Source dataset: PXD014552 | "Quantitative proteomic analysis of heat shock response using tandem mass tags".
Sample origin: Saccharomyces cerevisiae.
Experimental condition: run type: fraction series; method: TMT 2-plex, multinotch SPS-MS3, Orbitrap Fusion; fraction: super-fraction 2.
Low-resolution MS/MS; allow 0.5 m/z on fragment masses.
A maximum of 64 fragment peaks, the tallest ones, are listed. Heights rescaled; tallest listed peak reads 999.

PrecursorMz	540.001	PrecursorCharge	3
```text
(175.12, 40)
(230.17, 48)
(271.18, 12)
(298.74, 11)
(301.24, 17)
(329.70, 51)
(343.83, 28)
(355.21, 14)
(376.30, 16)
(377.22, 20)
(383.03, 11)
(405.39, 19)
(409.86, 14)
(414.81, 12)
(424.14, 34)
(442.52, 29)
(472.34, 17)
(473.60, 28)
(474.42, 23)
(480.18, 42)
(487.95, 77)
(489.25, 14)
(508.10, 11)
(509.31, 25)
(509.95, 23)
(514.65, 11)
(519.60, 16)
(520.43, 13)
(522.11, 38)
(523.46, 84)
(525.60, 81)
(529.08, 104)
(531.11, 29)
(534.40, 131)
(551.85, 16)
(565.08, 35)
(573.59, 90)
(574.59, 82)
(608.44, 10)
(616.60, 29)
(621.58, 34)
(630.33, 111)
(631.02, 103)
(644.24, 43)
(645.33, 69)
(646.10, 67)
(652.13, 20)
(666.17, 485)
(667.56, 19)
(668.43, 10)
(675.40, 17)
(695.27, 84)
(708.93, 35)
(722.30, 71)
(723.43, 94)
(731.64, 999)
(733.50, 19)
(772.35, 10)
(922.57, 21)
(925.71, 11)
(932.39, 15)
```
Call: [TMT6plex]-VK[TMT6plex]C[Carbamidomethyl]QATLALR
Conf.: firm
Modifications: a TMT 6/10/11-plex tag on the N-terminus, a TMT 6/10/11-plex tag on K2 and carbamidomethylation on C3
Theoretical neutral mass: 1616.9802 Da
Share of listed intensity explained: 29%
Cleavages seen: 6 of 9
From protein: Vacuolar protein 8 (VAC8, P39968)
Protein's organism: Saccharomyces cerevisiae
Residues whose order the peaks leave open: V1-K2, C3-Q4, T6-L7
Peaks accounted for:
y1	175.12
b2++	343.83
b4++	487.95
b5++	523.46
parent-H2O+++	534.40
y5	573.59
b7-H2O++	621.58
b7++	630.33
b8++	666.17